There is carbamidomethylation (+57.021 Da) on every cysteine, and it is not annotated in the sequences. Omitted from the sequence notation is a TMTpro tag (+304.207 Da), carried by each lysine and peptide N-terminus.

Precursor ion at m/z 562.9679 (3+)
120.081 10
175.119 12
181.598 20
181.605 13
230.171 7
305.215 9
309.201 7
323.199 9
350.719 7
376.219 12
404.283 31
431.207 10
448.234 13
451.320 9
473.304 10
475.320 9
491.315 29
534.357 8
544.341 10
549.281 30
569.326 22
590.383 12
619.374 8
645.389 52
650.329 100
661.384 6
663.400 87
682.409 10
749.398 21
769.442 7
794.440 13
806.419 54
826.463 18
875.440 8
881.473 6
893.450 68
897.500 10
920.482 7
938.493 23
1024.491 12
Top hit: VSATMSGVTTCLR - 0.99
Mods: only the fixed ones; Molecular formula: C63[13C]7H124N18[15N]2O23S2; Monoisotopic mass: 1685.8765 Da; Matched intensity: 76%; Termini: one end was not made by the enzyme
Marked peaks:
120.081 10 ?
175.119 12 y1
181.598 20 ?
181.605 13 ?
230.171 7 ?
305.215 9 intact tag
309.201 7 ?
323.199 9 ?
350.719 7 ?
376.219 12 ?
404.283 31 b1
431.207 10 y3-NH3
448.234 13 y3
451.320 9 ?
473.304 10 b2-H2O
475.320 9 ?
491.315 29 b2
534.357 8 a3
544.341 10 b3-H2O
549.281 30 y4
569.326 22 ?
590.383 12 ?
619.374 8 ?
645.389 52 b4-H2O
650.329 100 y5
661.384 6 ?
663.400 87 b4
682.409 10 ?
749.398 21 y6
769.442 7 ?
794.440 13 b5
806.419 54 y7
826.463 18 ?
875.440 8 y8-H2O
881.473 6 b6
893.450 68 y8
897.500 10 ?
920.482 7 b7-H2O
938.493 23 b7
1024.491 12 y9

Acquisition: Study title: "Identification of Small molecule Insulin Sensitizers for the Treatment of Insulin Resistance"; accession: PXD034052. The origin of the sample is Mus musculus. Sample details: multiplex: pooled TMTpro-16plex channels of mixed experimental conditions. The peptides come from proteins digested with trypsin. Instrument: Orbitrap Eclipse, HCD.